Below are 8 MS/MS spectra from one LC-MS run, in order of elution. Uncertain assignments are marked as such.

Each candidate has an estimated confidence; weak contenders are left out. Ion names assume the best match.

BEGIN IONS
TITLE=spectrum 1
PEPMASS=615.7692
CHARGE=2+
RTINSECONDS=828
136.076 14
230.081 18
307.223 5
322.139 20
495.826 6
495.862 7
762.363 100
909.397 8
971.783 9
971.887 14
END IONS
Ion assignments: 136.076 immonium Y | 322.139 b(3) | 762.363 y(7) | 909.397 y(8)
Best hit: SAYM[+15.9949]PSSNTEK
Reliability: low
Measured neutral mass: 1229.524 Da

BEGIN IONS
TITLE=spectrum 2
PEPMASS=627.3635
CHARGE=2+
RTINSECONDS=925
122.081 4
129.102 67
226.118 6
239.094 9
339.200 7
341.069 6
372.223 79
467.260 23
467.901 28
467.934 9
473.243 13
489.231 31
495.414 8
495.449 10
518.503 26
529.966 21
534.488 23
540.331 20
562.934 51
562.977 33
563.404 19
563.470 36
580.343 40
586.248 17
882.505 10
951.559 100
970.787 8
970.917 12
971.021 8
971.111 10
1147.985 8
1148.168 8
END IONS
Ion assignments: 129.102 y(1)-H2O | 339.200 PIQ internal | 372.223 y(3) | 467.260 PIQQ internal | 540.331 y(9)++ | 580.343 PIQQI internal | 882.505 b(8) | 951.559 y(8)
Best hit: SSKPIQQIPQK
Reliability: fairly high
Modifications: none | Molecular formula: C55H96N16O17 | Explained intensity: 46% | Cleavages seen: 3 of 10 | Source protein: Uncharacterized protein (SS50377_14935, V6LL49) | Measured neutral mass: 1252.712 Da

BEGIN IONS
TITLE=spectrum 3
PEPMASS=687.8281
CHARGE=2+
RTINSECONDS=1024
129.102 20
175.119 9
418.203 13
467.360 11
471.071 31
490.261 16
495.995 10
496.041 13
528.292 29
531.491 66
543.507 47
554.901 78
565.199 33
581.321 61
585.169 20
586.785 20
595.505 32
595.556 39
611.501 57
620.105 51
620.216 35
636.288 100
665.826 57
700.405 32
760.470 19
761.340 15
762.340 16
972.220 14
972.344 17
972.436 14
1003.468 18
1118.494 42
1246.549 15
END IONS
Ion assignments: 175.119 y(1) | 418.203 y(3) | 761.340 y(6) | 1003.468 y(8) | 1118.494 y(9) | 1246.549 y(10)
Best hit: KQDLELDDNER
Reliability: fairly high
Modifications: none | Molecular formula: C55H91N17O24 | Explained intensity: 11% | Cleavages seen: 6 of 10 | Source protein: Pescadillo cell cycle regulator (SS50377_15199, V6LJX1) | Measured neutral mass: 1373.642 Da

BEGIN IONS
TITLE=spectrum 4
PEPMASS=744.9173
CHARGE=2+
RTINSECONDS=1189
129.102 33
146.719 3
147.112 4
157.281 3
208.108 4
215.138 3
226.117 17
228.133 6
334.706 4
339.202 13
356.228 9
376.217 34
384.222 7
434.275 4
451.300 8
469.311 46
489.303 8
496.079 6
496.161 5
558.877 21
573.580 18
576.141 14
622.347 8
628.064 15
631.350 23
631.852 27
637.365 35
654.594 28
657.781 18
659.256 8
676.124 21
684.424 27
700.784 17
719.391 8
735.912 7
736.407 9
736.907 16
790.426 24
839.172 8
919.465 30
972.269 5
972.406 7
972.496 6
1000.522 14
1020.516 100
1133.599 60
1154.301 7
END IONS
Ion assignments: 129.102 y(1)-H2O | 147.112 y(1) | 215.138 LT internal | 228.133 b(2) | 339.202 b(3)-NH3 | 356.228 b(3) | 376.217 y(3) | 451.300 b(4)-H2O | 469.311 b(4) | 489.303 y(4) | 622.347 y(11)-H2O++ | 631.350 y(11)++ | 631.852 y(11)++ isotope | 719.391 y(6) | 735.912 prec-H2O++ | 736.407 prec-NH3++ | 790.426 y(7) | 919.465 y(8) | 1000.522 b(9) | 1020.516 y(9) | 1133.599 y(10)
Best hit: LNKLTEATEITQK
Reliability: high
Modifications: none | Molecular formula: C64H113N17O23 | Explained intensity: 59% | Cleavages seen: 9 of 12 | Source protein: Chaperone protein DnaJ (SS50377_16409, V6LGZ6) | Measured neutral mass: 1487.820 Da

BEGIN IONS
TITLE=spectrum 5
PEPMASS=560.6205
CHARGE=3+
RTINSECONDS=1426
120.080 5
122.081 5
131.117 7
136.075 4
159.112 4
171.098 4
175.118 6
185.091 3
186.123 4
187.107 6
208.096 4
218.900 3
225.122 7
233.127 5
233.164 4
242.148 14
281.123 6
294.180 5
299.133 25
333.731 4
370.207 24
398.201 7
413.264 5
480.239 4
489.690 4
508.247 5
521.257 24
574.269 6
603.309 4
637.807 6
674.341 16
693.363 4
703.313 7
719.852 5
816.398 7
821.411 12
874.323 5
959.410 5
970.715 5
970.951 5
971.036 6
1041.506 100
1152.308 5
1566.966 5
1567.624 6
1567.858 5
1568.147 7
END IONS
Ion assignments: 120.080 immonium F | 175.118 y(1) | 185.091 PS internal | 225.122 b(2)-NH3 | 242.148 b(2) | 281.123 PSN-H2O internal | 299.133 PSN internal | 398.201 PSNV internal | 480.239 y(12)+++ | 521.257 y(8)++ | 574.269 y(4) | 703.313 y(5) | 719.852 y(12)++ | 816.398 y(6) | 1041.506 y(8)
Best hit: LQPSNVPQIEFHDR
Reliability: fairly high
Modifications: none | Molecular formula: C74H114N22O23 | Explained intensity: 54% | Cleavages seen: 6 of 13 | Source protein: Uncharacterized protein (SS50377_11373, V6LV19) | Measured neutral mass: 1678.840 Da

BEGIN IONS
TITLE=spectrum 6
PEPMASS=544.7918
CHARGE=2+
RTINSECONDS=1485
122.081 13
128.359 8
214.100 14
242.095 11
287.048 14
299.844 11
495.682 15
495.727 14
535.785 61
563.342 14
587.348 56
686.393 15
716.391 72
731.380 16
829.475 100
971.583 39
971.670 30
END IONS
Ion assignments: 242.095 b(2)-H2O | 535.785 prec-H2O++ | 587.348 y(5) | 716.391 y(6) | 829.475 y(7)
Best hit: QMIEAVIER
Reliability: fairly high
Modifications: none | Molecular formula: C46H81N13O15S | Explained intensity: 60% | Cleavages seen: 3 of 8 | Source protein: Alpha adaptin (SS50377_16114, V6LTJ7) | Measured neutral mass: 1087.569 Da

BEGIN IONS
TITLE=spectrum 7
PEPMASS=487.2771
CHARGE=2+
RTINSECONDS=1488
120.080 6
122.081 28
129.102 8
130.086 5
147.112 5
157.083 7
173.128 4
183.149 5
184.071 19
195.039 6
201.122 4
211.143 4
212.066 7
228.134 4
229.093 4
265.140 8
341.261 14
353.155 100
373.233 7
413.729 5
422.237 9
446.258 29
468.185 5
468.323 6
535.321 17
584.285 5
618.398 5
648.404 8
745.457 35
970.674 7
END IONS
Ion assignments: 120.080 immonium F | 129.102 y(1)-H2O | 130.086 y(1)-NH3 | 147.112 y(1) | 212.066 b(2)-NH3 | 229.093 b(2) | 373.233 y(6)++ | 422.237 y(3) | 535.321 y(4) | 648.404 y(5) | 745.457 y(6)
Best hit: NNPLLFQK
Reliability: high
Modifications: none | Molecular formula: C45H72N12O12 | Explained intensity: 29% | Cleavages seen: 5 of 7 | Source protein: Uncharacterized protein (SS50377_12353, V6LTW0) | Measured neutral mass: 972.540 Da

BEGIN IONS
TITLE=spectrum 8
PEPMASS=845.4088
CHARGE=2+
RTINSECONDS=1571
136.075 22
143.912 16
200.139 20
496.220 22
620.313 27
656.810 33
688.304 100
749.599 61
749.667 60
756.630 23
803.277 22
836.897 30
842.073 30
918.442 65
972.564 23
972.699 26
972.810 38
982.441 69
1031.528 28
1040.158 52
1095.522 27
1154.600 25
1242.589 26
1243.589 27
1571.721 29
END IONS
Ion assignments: 136.075 immonium Y | 200.139 a(2) | 620.313 y(6) | 836.897 prec-NH3++ | 918.442 y(9)-CH4SO | 982.441 y(9) | 1031.528 y(10)-CH4SO | 1095.522 y(10) | 1242.589 y(11) | 1243.589 y(11) isotope
Best hit: QVGYFITM[+15.9949]NPGYAGR
Reliability: fairly high
Modifications: oxidation on M8 | Molecular formula: C76H112N20O22S | Explained intensity: 38% | Cleavages seen: 4 of 14 | Source protein: Dynein heavy chain (SS50377_12114, V6LU11) | Measured neutral mass: 1688.803 Da

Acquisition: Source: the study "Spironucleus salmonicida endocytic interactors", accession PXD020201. Species sampled: Spironucleus salmonicida. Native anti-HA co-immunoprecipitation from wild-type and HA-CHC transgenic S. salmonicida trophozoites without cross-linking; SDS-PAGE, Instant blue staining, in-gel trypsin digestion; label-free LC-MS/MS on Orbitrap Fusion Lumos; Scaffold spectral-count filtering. Proteins were cut into peptides with trypsin. Tandem mass spectra were obtained on Orbitrap Fusion Lumos.